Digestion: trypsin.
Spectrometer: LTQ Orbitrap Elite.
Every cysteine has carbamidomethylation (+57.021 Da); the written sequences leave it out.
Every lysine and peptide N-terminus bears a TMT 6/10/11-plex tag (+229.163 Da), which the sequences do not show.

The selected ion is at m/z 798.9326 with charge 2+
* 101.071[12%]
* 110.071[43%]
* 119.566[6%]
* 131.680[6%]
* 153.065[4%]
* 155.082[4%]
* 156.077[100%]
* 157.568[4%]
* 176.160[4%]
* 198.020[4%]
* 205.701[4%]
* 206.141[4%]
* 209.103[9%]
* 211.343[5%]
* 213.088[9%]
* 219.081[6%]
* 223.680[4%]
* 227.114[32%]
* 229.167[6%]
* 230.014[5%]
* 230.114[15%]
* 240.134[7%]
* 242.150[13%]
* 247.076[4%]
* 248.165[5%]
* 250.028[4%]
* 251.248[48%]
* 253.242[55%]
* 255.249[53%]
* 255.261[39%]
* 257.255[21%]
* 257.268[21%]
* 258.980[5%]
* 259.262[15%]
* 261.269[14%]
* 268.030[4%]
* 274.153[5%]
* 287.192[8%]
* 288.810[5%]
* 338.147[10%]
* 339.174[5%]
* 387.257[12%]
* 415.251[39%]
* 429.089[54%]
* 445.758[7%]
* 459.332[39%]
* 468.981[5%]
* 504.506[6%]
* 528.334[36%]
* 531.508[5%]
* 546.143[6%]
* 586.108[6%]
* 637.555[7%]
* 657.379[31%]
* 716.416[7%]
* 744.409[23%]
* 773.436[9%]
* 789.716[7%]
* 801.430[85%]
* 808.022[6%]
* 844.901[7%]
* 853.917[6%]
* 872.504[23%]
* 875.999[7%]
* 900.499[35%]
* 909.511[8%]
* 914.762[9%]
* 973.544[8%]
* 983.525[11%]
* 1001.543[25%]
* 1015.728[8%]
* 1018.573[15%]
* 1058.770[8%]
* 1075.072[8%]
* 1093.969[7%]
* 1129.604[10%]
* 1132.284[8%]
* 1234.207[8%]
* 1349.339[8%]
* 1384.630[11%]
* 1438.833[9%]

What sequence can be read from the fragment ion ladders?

Given a precursor m/z of 798.9326 and a charge of 2+, the neutral mass equals 1595.851 Da.

b series, N-terminal residue first, counted from a proton (1.007):
b1 287.192: +286.185 = G with the terminal +229.16
b2 415.251: +128.059 = Q
b3 528.334: +113.083 = L/I
b4 657.379: +129.045 = E
b5 744.409: +87.030 = S
b6 801.430: +57.021 = G
b7 900.499: +99.069 = V
b8 1001.543: +101.044 = T
b9 1129.604: +128.061 = Q
Taking water and the last b ion from MH+ leaves 449.24 = a gap, not read here

So far the sequence reads GQLESGVTQ[449.24 Da], with masses in place of the unread parts. L is written for L/I.

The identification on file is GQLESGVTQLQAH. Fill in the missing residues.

449.24 = LQAH (calculated 449.239)
The whole peptide comes to 1595.847 Da, against 1595.851 measured.

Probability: 0.99
Peak identities:
156.08  y1 +H
227.11  y2 +A
287.19  b1 +G
415.25  b2 +Q
528.33  b3 +L
657.38  b4 +E
744.41  b5 +S
801.43  b6 +G
900.50  b7 +V
1001.54  b8 +T
1129.60  b9 +Q
209.10  y2-H2O
338.15  y3-NH3
387.26  a2
716.42  a5
773.44  a6
872.50  a7
101.07  immonium Q
110.07  immonium H